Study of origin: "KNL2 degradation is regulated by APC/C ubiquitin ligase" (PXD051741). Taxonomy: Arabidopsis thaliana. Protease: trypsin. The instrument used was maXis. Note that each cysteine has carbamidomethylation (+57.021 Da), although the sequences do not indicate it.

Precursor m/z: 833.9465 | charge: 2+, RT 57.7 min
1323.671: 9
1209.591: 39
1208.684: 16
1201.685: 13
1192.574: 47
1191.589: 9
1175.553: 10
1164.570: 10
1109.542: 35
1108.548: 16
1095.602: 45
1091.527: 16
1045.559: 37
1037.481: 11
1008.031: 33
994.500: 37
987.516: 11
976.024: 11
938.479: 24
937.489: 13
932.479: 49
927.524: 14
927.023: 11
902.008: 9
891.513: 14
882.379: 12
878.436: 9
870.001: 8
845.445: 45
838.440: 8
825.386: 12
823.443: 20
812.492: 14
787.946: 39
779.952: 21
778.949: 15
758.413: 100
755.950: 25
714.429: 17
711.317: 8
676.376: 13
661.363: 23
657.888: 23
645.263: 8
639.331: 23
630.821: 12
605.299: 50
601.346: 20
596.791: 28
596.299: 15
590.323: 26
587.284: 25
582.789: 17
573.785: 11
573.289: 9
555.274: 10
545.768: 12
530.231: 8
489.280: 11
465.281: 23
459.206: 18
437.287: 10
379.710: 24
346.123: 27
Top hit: SEEIIGFSSSAVSILK, 90%
Precursor error: -2.4 ppm
Intensity explained: 10%
Bonds covered: 5 of 15
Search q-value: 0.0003
Residues the ladder does not order: S1-E3, G6-F7, A11-K16
Assignments:
ion	m/z
y9+	891.513
y11+	1095.602
y12+	1208.684
b3+	346.123
b4+	459.206
b10+	1037.481